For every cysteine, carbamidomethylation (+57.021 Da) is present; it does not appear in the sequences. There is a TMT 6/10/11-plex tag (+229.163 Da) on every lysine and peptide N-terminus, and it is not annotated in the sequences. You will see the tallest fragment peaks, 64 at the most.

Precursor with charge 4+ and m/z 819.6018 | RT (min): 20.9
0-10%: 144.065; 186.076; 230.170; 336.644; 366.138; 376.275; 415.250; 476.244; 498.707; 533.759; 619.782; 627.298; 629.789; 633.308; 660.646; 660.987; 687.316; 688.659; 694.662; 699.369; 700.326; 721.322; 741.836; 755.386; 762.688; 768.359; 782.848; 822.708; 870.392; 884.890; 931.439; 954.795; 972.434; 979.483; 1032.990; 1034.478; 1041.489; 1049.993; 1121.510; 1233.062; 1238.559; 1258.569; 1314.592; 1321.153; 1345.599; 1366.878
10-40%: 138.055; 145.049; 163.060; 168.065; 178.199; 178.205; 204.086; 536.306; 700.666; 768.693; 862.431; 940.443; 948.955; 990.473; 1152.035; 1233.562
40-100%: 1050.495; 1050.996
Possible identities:
1) AN(HexNAc2Hex6)HSHSGDYYCK 90%
Modified residues: an N-glycan of composition HexNAc2Hex6 on N2
Chemical formula: C128[13C]8H209N23[15N]2O65S
Calculated monoisotopic mass: 3274.3747 Da
Backbone bonds with an ion: 9 of 11
Precursor neutral mass: 3274.378 Da
Stretches of unproven order: A1-N2, G7-D8
Labelled peaks:
1050.996 → Y1++ iso1
1050.495 → Y1++
138.055 → oxonium HexNAc fragment
700.666 → Y1+++
204.086 → oxonium HexNAc
948.955 → Y0++
1233.562 → Y3++ iso1
768.693 → Y2+++ iso1
862.431 → y4+
536.306 → y2+
168.065 → oxonium HexNAc-2H2O
1152.035 → Y2++
1121.510 → y7+
186.076 → oxonium HexNAc-H2O
1034.478 → y6+
699.369 → y3+
1233.062 → Y3++
1345.599 → y9+
768.359 → Y2+++
1258.569 → y8+
376.275 → y1+
230.170 → tag ion
629.789 → y8++
144.065 → oxonium HexNAc fragment
415.250 → b2+
366.138 → oxonium HexHexNAc
741.836 → y10++

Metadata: The sample was obtained from Mus musculus. The sample: run type: fraction series; material: liver; genotype: Hlcs floxed; time: 24 h fasted; tmt mix: eGFP-injected control and iCre-injected Hlcs liver knockout; fraction: 17. Proteins were cut into peptides with trypsin. The measurements used Orbitrap Fusion Lumos as the mass spectrometer and HCD for fragmentation.